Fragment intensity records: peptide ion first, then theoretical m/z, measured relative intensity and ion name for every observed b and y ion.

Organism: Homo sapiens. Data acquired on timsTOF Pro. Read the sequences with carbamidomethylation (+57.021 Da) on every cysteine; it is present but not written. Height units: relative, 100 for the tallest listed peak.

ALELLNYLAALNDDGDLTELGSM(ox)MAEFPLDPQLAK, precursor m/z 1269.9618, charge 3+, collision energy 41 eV
556.35 49 y5
671.37 100 y6
797.39 74 y14^2
881.51 27 y8
930.53 60 b8
1001.57 46 b9
1028.58 79 y9

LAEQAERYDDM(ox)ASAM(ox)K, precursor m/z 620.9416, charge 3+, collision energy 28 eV
314.17 54 b3
365.19 49 y3
442.23 35 b4
710.30 53 y12^2
785.32 41 y7
838.85 100 y14^2
874.37 44 y15^2

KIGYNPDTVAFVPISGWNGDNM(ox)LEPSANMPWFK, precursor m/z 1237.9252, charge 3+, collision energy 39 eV
294.18 69 y2
576.31 66 b5
577.31 65 y4
603.81 98 b11^2
653.35 100 b12^2
708.35 25 y5
848.38 50 y14^2
889.44 38 b8
923.48 35 b17^2
980.50 48 b18^2
988.51 26 b9
1055.46 33 y18^2
1059.55 38 b10
1077.52 43 y9
1098.98 56 y19^2
1204.05 71 y21^2
1206.62 43 b11
1305.68 6 b12
1318.13 51 b24^2

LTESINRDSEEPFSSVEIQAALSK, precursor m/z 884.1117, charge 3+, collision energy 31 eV
347.23 80 y3
489.30 58 y5
617.36 92 y6
637.80 100 b11^2
686.32 82 b12^2
688.87 93 y13^2
730.45 17 y7
759.86 67 b13^2
803.37 92 b14^2
814.44 7 b7
846.89 80 b15^2
859.49 40 y8
958.56 46 y9
960.94 94 b17^2
1017.49 76 b18^2
1045.59 65 y10
1081.52 62 b19^2
1132.62 44 y11
1252.61 44 b23^2
1376.74 7 y13